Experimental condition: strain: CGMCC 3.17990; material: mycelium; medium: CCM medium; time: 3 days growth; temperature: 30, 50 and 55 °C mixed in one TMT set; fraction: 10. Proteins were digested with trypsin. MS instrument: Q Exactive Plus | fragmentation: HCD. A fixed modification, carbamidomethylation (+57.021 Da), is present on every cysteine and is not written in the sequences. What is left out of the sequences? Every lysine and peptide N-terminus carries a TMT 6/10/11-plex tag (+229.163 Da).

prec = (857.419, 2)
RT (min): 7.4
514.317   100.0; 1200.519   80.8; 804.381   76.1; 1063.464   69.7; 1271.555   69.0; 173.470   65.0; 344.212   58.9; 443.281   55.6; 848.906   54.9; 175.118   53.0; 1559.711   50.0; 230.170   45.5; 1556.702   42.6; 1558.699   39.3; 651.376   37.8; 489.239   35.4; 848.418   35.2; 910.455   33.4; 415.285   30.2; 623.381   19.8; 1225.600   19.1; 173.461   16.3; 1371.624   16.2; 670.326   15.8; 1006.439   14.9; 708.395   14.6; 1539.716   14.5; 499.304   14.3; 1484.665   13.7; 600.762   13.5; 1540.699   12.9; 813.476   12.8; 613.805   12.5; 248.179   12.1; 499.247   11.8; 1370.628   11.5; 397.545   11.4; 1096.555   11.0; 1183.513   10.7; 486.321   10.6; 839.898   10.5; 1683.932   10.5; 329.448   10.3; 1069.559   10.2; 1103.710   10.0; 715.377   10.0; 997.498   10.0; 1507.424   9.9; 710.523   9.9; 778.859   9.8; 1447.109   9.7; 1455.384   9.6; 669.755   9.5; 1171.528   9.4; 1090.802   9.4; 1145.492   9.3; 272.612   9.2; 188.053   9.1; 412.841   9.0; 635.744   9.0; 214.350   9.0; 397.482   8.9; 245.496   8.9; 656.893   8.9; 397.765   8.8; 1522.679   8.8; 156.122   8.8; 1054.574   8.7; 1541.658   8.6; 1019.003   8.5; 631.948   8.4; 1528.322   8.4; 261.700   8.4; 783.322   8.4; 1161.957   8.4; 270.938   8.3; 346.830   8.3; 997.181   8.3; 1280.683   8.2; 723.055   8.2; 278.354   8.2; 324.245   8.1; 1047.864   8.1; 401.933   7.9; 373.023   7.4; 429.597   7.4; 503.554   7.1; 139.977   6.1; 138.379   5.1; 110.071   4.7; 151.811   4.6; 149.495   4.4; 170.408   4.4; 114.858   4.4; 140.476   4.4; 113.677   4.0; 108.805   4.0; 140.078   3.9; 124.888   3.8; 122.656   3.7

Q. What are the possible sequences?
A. NVAHGSDSVENAER (prob. 99%)

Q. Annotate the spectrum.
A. y1 at 175.118 | y4 at 489.239 | y7 at 804.381 | y9 at 1006.439 | y10 at 1063.464 | y11 at 1200.519 | y11^2 at 600.762 | y12 at 1271.555 | y13 at 1370.628 | b1 at 344.212 | b2 at 443.281 | b3 at 514.317 | b4 at 651.376 | b5 at 708.395 | b7 at 910.455 | b8^2 at 499.247 | b9 at 1096.555 | b10 at 1225.600 | b11^2 at 670.326 | b13 at 1539.716 | b13-NH3 at 1522.679 | a2 at 415.285 | a3 at 486.321 | a4 at 623.381 | precursor-H2O^2 at 848.418 | precursor-NH3^2 at 848.906 | imm H at 110.071 | cleaved tag at 230.170 | y13 13C at 1371.624

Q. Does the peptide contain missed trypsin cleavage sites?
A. The peptide contains none.

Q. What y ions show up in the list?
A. y1, y4, y7, y9, y10, y11, y12 and y13.